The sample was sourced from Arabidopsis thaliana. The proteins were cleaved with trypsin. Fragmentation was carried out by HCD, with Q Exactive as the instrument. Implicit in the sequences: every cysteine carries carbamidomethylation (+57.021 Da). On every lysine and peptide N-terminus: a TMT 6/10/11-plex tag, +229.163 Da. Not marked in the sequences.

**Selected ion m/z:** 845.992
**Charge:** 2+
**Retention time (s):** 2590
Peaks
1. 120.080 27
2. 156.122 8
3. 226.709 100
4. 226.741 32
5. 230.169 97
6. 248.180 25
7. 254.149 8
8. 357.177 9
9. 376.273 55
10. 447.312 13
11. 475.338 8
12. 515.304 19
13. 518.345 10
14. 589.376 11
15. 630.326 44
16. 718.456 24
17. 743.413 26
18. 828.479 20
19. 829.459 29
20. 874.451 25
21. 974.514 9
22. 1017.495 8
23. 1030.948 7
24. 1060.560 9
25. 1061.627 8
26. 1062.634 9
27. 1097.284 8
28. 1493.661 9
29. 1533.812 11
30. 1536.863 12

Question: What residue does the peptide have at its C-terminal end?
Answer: K = lysine.

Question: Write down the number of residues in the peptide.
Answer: 12 residues.

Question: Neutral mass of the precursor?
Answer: 1689.969 Da [(m/z − 1.00728) × 2].

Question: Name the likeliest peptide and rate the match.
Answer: GIDDIMVSLAAK - confident

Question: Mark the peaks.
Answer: tag ion at 230.169, y1 at 376.273, b4 at 630.326, b5 at 743.413, b6 at 874.451, y5 at 718.456, b3 at 515.304, y2 at 447.312, y3 at 518.345, b8 at 1060.560, y8 iso1 at 1062.634, y8 at 1061.627

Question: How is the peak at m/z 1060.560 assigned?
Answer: The ion observed at m/z 1060.560 is b8. It represents the first 8 residues (GIDDIMVS), charge 1+.

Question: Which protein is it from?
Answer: Ferredoxin--NADP reductase, leaf isozyme 1, chloroplastic (LFNR1, Q9FKW6), residues 326 to 337 (not unique: other genes encoding it, 4).

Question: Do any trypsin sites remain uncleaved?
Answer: Missed cleavages: none.